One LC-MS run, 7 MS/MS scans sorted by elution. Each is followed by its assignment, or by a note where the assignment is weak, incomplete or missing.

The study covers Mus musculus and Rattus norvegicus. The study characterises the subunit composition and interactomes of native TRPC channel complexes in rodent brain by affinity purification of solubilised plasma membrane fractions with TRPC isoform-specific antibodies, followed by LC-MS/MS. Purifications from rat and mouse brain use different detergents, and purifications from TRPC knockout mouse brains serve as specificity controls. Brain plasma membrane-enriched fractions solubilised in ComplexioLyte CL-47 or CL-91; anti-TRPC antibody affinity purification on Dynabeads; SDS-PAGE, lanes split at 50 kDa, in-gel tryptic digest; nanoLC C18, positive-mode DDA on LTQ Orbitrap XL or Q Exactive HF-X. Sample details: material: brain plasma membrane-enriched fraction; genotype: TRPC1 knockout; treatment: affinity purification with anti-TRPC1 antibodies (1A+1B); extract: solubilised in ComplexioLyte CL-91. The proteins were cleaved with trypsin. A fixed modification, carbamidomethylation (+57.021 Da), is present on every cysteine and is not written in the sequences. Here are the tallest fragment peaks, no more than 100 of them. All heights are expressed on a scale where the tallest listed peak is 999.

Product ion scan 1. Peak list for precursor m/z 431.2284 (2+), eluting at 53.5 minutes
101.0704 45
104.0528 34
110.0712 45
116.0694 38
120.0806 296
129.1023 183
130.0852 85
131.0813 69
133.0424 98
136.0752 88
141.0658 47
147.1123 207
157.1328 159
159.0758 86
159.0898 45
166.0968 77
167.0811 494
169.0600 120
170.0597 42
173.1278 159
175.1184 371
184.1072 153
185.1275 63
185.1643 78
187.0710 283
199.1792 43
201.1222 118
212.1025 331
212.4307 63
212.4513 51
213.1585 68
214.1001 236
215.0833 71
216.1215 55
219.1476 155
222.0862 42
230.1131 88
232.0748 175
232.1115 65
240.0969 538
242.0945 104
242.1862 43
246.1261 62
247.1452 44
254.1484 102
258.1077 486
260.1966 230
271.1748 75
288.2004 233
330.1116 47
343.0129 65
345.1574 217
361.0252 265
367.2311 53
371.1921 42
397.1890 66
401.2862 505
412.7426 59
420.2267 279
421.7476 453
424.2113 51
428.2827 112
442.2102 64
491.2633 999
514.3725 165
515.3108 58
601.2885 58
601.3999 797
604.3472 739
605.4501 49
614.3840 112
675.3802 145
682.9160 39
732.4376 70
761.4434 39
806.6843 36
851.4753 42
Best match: [+27.9949]-ASALACLK
How sure: medium
Runners-up: AS[+27.9949]ALACLK (very low)
These differ only in where the modification sits.
Ions assigned, assuming the first:
y1-H2O 129.1023
y1-NH3 130.0852
imm. C(cam) 133.0424
y1 147.1123
a2 159.0758
b2-H2O 169.0600
b2 187.0710
a3 230.1131
b3-H2O 240.0969
y2-H2O 242.1862
b3 258.1077
y2 260.1966
int. LAC 345.1574
b4 371.1921
y3 420.2267
y4 491.2633
y5 604.3472
y6 675.3802

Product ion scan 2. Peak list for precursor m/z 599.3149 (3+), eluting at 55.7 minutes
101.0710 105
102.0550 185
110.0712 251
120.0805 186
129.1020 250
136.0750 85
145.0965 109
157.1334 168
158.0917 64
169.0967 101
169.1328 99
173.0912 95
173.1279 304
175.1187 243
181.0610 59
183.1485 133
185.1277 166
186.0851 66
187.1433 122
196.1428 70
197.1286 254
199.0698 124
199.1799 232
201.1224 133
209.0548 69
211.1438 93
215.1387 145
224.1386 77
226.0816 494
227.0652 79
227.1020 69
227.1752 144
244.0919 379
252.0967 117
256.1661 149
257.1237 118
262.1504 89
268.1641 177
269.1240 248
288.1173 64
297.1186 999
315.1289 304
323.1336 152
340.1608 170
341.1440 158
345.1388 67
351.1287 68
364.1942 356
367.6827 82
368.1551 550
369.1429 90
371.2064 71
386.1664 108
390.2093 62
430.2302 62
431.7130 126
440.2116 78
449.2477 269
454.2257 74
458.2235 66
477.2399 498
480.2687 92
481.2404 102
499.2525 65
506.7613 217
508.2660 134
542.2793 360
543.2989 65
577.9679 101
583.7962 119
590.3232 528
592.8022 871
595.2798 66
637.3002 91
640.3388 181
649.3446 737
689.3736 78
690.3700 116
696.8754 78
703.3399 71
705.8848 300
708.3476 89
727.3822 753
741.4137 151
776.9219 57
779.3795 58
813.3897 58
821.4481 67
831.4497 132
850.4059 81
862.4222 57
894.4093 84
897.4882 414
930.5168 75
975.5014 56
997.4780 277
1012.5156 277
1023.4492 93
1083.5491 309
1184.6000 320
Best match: ENAALLTAN[+0.9840]GLHLSQSR
How sure: high
Calculated mass: 1794.9224 Da; Error: +0.2 ppm; Bond coverage: 14 of 16; From protein: Synaptopodin (Synpo, Q8CC35); Protein positions: 271-287; Stretches of unproven order: E1-N2, G10-L11
Ions assigned:
imm. Q 101.0710
a1 102.0550
imm. H 110.0712
int. TA-CO 145.0965
int. AL-CO 157.1334
y1-NH3 158.0917
int. TA 173.0912
int. LS-CO 173.1279
y1 175.1187
int. AL 185.1277
int. NA 186.0851
int. LT-CO 187.1433
int. LT-H2O 197.1286
int. LL-CO 199.1799
int. LS 201.1224
int. LT 215.1387
b2-H2O 226.0816
b2-NH3 227.0652
int. LL 227.1752
b2 244.0919
int. AAL 256.1661
int. NAA 257.1237
y2 262.1504
int. TAN[+0.9840] 288.1173
b3-H2O 297.1186
b3 315.1289
int. TAN[+0.9840]G 345.1388
y6^2 364.1942
b4-H2O 368.1551
b4-NH3 369.1429
b4 386.1664
y3 390.2093
y8^2 449.2477
y4 477.2399
b5-H2O 481.2404
b5 499.2525
y9^2 506.7613
y10^2 542.2793
y11-H2O^2 583.7962
y5 590.3232
y11^2 592.8022
y12-H2O^2 640.3388
y12^2 649.3446
y13-H2O^2 696.8754
y13^2 705.8848
y6 727.3822
y15^2 776.9219
y8 897.4882
y9 1012.5156
y10 1083.5491
y11 1184.6000

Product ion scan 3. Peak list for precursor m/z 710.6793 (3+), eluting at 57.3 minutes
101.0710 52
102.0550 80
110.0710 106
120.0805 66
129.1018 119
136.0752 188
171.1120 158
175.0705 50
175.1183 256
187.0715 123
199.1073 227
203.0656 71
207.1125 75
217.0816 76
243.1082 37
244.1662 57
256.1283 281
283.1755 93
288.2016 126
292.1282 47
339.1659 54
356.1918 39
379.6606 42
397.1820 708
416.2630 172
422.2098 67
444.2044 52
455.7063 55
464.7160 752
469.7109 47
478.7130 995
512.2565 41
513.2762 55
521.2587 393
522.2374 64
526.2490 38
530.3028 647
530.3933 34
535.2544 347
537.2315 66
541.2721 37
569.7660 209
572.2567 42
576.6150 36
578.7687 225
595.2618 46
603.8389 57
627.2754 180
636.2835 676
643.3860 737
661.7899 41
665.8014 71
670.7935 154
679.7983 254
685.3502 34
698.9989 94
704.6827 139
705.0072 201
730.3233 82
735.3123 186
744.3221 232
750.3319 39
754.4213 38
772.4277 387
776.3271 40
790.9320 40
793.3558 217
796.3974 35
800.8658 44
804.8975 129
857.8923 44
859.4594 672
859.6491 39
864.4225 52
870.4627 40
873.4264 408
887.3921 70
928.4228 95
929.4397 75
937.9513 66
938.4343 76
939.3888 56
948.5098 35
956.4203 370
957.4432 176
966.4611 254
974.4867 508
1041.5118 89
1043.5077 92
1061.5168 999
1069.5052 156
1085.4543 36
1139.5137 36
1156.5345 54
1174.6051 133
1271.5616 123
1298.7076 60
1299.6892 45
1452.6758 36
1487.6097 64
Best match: [+27.9949]-GLGEHRDYLSDSELNQLR
How sure: fairly high
Calculated mass: 2129.0138 Da; Error: +1.1 ppm; Bond coverage: 15 of 17; Stretches of unproven order: G1-L2, R6-D7
Ions assigned:
imm. Q 101.0710
imm. E 102.0550
imm. H 110.0710
imm. Y 136.0752
a2 171.1120
int. SD-CO 175.0705
y1 175.1183
int. GE 187.0715
b2 199.1073
int. SD 203.0656
int. SE 217.0816
int. NQ 243.1082
b3 256.1283
y2 288.2016
int. LNQ 356.1918
b7^2 397.1820
y3 416.2630
int. SELN 444.2044
b8-H2O^2 469.7109
b8^2 478.7130
y4-NH3 513.2762
b9-H2O^2 526.2490
y4 530.3028
b9^2 535.2544
b10-H2O^2 569.7660
int. HRDY 572.2567
b10^2 578.7687
b11-H2O^2 627.2754
b11^2 636.2835
y5 643.3860
b12-H2O^2 670.7935
b12^2 679.7983
parent-NH3^3 705.0072
b13-H2O^2 735.3123
b13^2 744.3221
y6-H2O 754.4213
y6 772.4277
b7-NH3 776.3271
b7 793.3558
b14^2 800.8658
y13^2 804.8975
b15^2 857.8923
y7 859.4594
y14-H2O^2 864.4225
y14^2 873.4264
a8 928.4228
y15-NH3^2 929.4397
y15^2 937.9513
b8-NH3 939.3888
b8 956.4203
y16^2 966.4611
y8 974.4867
a9 1041.5118
y9-H2O 1043.5077
y9 1061.5168
b9 1069.5052
b10-NH3 1139.5137
b10 1156.5345
y10 1174.6051
b11 1271.5616

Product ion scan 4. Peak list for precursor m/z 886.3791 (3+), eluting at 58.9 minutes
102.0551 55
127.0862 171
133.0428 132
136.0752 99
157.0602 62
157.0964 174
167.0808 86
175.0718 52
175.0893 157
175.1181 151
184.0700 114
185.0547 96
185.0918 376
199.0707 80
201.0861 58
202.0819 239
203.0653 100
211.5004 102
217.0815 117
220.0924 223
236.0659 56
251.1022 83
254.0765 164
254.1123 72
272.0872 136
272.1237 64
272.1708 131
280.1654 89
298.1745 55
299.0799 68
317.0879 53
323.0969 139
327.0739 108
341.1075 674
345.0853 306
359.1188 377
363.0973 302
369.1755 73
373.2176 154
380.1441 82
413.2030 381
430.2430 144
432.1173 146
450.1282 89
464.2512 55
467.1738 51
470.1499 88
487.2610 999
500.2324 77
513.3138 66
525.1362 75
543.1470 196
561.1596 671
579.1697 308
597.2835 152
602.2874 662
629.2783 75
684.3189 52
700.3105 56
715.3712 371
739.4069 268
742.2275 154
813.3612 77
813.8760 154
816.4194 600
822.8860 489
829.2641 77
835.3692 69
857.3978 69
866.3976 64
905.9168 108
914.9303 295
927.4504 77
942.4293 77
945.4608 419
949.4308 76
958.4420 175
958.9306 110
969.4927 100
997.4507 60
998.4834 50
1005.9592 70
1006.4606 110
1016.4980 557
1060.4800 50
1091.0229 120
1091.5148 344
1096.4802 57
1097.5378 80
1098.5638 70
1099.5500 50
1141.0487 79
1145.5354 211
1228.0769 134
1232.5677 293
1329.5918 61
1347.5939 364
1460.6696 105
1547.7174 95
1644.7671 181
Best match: [+27.9949]-SSCSEYSPSPSLDSEAETLDGGPTR
How sure: very low
Runners-up: S[+27.9949]SCSEYSPSPSLDSEAETLDGGPTR (very low); SS[+27.9949]CSEYSPSPSLDSEAETLDGGPTR (very low)
These differ only in where the modification sits.
Ions assigned, assuming the first:
imm. E 102.0551
imm. C(cam) 133.0428
imm. Y 136.0752
int. SP-CO 157.0964
int. SP-H2O 167.0808
a2 175.0718
y1 175.1181
b2-H2O 185.0547
int. SP 185.0918
int. SE-H2O 199.0707
int. EA 201.0861
b2 203.0653
int. SE 217.0815
int. YS 251.1022
int. SPS-H2O 254.1123
int. SPS 272.1237
int. PSL-H2O 280.1654
int. PSL 298.1745
b3-H2O 345.0853
b3 363.0973
int. SPSP 369.1755
y3 373.2176
int. SEY 380.1441
int. PSLD 413.2030
y4 430.2430
b4-H2O 432.1173
b4 450.1282
int. SEYS 467.1738
y5 487.2610
int. PSLDS 500.2324
b5-H2O 561.1596
b5 579.1697
int. PSPSLD 597.2835
y6 602.2874
int. PSLDSE 629.2783
y7 715.3712
b6 742.2275
y16-H2O^2 813.8760
y8 816.4194
y16^2 822.8860
b7 829.2641
y17-H2O^2 857.3978
y17^2 866.3976
y18-H2O^2 905.9168
y18^2 914.9303
y9-H2O 927.4504
y9 945.4608
y19-H2O^2 949.4308
y19^2 958.4420
y19^2 M+1 958.9306
y10-H2O 998.4834
y10 1016.4980
y11 1145.5354
y12 1232.5677
y13-H2O 1329.5918
y13 1347.5939
y14 1460.6696
y15 1547.7174
y16 1644.7671

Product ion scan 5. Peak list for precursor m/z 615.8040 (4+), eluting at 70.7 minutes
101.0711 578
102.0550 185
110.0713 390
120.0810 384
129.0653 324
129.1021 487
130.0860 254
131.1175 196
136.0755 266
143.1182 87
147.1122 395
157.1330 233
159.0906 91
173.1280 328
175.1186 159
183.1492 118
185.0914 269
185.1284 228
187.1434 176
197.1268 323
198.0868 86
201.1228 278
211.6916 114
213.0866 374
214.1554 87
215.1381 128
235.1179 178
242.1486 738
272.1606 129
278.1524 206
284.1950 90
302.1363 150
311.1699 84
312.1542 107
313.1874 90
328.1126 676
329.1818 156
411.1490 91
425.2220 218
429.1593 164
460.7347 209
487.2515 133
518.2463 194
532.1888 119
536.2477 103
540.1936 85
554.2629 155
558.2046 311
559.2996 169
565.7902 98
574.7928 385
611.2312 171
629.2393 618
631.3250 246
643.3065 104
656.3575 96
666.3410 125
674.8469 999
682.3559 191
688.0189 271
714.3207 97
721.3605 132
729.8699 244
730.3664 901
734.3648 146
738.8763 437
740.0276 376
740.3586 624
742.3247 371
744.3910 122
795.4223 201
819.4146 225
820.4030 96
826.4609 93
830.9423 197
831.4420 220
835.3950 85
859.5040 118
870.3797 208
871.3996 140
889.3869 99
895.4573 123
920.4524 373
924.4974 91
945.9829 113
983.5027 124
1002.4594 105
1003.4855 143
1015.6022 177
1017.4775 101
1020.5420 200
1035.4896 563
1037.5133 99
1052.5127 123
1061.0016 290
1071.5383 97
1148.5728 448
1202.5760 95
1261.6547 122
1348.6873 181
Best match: GALPDDTEALQSLIDTHKEFMK picked at isotope +1
How sure: medium
Ions assigned:
a2 101.0711
imm. E 102.0550
imm. H 110.0713
imm. F 120.0810
b2 129.0653
y1-H2O 129.1021
y1-NH3 130.0860
y1 147.1122
int. AL-CO 157.1330
int. SL-CO 173.1280
int. PD-CO 185.0914
int. AL 185.1284
int. SL 201.1228
int. PD 213.0866
a3 214.1554
b3 242.1486
y2 278.1524
int. TEA 302.1363
int. LQS-H2O 311.1699
int. ALQ 313.1874
int. PDD 328.1126
int. LQS 329.1818
y3 425.2220
int. PDDT 429.1593
y7^2 460.7347
y8^2 518.2463
y4-H2O 536.2477
y4 554.2629
int. PDDTE 558.2046
y9-H2O^2 565.7902
y9^2 574.7928
int. PDDTEA 629.2393
y10^2 631.3250
y11^2 674.8469
y5 682.3559
y12-H2O^2 729.8699
y12-NH3^2 730.3664
y12^2 738.8763
y19^3 740.0276
y19^3 M+1 740.3586
y13^2 795.4223
y6 819.4146
parent^3 820.4030
y14^2 830.9423
y14^2 M+1 831.4420
b9 870.3797
y15^2 895.4573
y16^2 945.9829
y17^2 1003.4855
y8-H2O 1017.4775
y8 1035.4896
y18^2 1061.0016
y9 1148.5728
y10 1261.6547
y11 1348.6873

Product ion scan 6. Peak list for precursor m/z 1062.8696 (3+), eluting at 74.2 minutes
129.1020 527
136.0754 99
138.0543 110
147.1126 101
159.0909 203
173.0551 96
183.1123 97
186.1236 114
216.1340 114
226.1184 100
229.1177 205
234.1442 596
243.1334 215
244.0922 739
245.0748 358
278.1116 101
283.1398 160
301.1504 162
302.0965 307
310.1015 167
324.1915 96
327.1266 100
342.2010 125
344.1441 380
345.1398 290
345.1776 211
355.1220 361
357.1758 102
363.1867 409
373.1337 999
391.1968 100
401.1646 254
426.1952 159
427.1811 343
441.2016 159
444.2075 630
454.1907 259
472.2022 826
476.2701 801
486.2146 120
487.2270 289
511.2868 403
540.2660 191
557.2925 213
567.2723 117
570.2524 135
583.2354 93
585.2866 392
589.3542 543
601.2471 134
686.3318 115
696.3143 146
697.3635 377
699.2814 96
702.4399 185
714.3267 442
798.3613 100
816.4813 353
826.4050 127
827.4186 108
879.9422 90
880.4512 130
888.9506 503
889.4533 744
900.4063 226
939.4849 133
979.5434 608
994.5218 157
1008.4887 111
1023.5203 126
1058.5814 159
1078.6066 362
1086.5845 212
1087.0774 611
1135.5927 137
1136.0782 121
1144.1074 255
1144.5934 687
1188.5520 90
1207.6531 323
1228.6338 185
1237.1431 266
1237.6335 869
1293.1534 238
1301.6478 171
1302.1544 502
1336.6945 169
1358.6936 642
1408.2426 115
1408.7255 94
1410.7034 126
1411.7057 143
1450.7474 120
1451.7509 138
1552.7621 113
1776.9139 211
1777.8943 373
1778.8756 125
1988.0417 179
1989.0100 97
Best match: AGDEVLEWN[+0.9840]GKPLPGATNEEVYNIILESK
How sure: low
Runners-up: AGDEVLEWNGKPLPGATN[+0.9840]EEVYNIILESK (low)
These differ only in where the modification sits.
Ions assigned, assuming the first:
y1-H2O 129.1020
imm. Y 136.0754
y1 147.1126
imm. W 159.0909
int. GD 173.0551
int. GK 186.1236
y2-H2O 216.1340
int. PGA 226.1184
int. EV 229.1177
y2 234.1442
int. LE 243.1334
b3 244.0922
int. DE 245.0748
int. YN 278.1116
int. N[+0.9840]GK 301.1504
int. GDE 302.0965
int. EVL-H2O 324.1915
int. EVL 342.2010
int. DEV 344.1441
a4 345.1398
y3-H2O 345.1776
b4-H2O 355.1220
y3 363.1867
b4 373.1337
int. YNI 391.1968
int. GDEV 401.1646
int. PGATN 441.2016
a5 444.2075
b5-H2O 454.1907
b5 472.2022
y4 476.2701
int. WN[+0.9840]GK 487.2270
a6 557.2925
b6-H2O 567.2723
int. PGATNE 570.2524
b6 585.2866
y5 589.3542
a7 686.3318
b7-H2O 696.3143
y6 702.4399
b7 714.3267
y7 816.4813
y16-H2O^2 879.9422
y16-H2O^2 M+1 880.4512
y16^2 888.9506
y16^2 M+1 889.4533
b8 900.4063
y8 979.5434
y9 1078.6066
y20^2 1086.5845
y10 1207.6531
y23^2 1301.6478
y23^2 M+1 1302.1544
y11 1336.6945
y12 1450.7474
y12 M+1 1451.7509

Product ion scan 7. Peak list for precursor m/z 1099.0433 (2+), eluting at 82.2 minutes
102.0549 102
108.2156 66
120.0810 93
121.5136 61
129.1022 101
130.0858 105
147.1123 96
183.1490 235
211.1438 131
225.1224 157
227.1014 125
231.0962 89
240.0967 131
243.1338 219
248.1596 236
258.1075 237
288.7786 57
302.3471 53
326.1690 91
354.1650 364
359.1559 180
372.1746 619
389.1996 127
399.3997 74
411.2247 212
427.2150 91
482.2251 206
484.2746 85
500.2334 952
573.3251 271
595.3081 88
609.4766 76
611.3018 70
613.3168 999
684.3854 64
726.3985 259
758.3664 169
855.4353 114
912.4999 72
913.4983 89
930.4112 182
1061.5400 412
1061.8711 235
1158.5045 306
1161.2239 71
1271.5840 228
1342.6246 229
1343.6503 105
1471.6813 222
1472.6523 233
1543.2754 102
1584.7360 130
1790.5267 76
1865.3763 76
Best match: [+27.9949]-ITEQLIEAINNGDFEAYTK
How sure: medium
Runners-up: IT[+27.9949]EQLIEAINNGDFEAYTK (very low)
These differ only in where the modification sits.
Ions assigned, assuming the first:
imm. E 102.0549
imm. F 120.0810
y1-H2O 129.1022
y1-NH3 130.0858
y1 147.1123
b2-H2O 225.1224
int. TE 231.0962
int. EQ-H2O 240.0967
b2 243.1338
y2 248.1596
int. EQ 258.1075
b3-H2O 354.1650
int. TEQ 359.1559
b3 372.1746
y3 411.2247
b4-H2O 482.2251
int. EQLI 484.2746
b4 500.2334
b5-H2O 595.3081
y5 611.3018
b5 613.3168
b6 726.3985
y6 758.3664
b7 855.4353
y8 930.4112
y10 1158.5045
y11 1271.5840
y12 1342.6246
y12 M+1 1343.6503
y13 1471.6813
y14 1584.7360